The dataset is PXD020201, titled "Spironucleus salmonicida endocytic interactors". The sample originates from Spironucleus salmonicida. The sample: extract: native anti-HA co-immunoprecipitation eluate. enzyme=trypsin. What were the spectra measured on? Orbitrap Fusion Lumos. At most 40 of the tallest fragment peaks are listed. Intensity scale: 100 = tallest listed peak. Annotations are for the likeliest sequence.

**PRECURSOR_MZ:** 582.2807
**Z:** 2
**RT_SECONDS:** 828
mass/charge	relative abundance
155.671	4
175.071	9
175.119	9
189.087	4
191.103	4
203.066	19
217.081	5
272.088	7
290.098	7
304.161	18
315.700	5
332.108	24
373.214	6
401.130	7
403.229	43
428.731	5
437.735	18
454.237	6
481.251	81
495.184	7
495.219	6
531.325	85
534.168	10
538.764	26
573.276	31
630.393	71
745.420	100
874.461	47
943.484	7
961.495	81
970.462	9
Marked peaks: 175.07: a2, 175.12: y1, 189.09: int. SE-CO, 203.07: b2, 217.08: int. SE, 272.09: b3-H2O, 290.10: b3, 304.16: y2, 315.70: y5^2+, 332.11: int. DSE, 373.21: y6^2+, 401.13: b4-H2O, 403.23: y3, 428.73: y7-H2O^2+, 437.74: y7^2+, 481.25: y8^2+, 531.33: y4, 534.17: b5, 538.76: y9^2+, 573.28: parent-H2O^2+, 630.39: y5, 745.42: y6, 874.46: y7, 943.48: y8-H2O, 961.50: y8
Rank 1: SDSEDVKVER
ID confidence: 99%
Modified residues: none | Formula: C46H78N14O21 | Calculated monoisotopic mass: 1162.5466 Da | Precursor error: +0.2 ppm | Explained intensity: 95% | Bond coverage: 9 of 9 | Source protein: Uncharacterized protein (SS50377_12223, V6LVT8) | Residues: 224-233 | Organism: Spironucleus salmonicida | Residues the ladder does not order: none